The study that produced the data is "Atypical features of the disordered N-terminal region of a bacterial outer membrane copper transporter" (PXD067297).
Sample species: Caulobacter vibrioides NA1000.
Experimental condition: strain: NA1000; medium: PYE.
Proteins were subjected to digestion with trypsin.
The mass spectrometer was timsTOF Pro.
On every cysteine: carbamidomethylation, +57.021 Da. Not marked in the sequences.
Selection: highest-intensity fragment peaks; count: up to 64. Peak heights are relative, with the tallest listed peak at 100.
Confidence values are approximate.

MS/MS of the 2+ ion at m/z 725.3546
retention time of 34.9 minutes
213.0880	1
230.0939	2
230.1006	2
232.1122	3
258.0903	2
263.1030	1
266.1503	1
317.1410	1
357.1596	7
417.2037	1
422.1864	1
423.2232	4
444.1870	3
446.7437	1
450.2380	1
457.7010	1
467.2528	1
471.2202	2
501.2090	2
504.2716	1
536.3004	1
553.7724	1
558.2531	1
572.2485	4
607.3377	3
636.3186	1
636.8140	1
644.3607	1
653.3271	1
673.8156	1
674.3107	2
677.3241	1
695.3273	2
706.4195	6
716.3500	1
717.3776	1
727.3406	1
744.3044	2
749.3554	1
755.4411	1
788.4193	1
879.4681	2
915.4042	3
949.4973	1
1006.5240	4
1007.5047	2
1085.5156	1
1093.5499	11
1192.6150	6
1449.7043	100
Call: PCVSGAGDVAIFEK
Probability correct: 99%
Modified residues: only the fixed ones | Calculated monoisotopic mass: 1448.6970 Da | Explained intensity: 77% | Backbone bonds with an ion: 9 of 13 | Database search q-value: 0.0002 | Order taken from the database: P1-C2, G7-D8, F12-K14
Peak labels: 1449.7043 is precursor, 1093.5499 is y11, 357.1596 is b3, 1192.6150 is y12, 706.4195 is y6, 572.2485 is b6, 423.2232 is y3, 1006.5240 is y10, 607.3377 is y5, 444.1870 is b4, 744.3044 is b8, 230.0939 is a2, 501.2090 is b5, 258.0903 is b2, 536.3004 is y4, 949.4973 is y9, 716.3500 is precursor-H2O^2+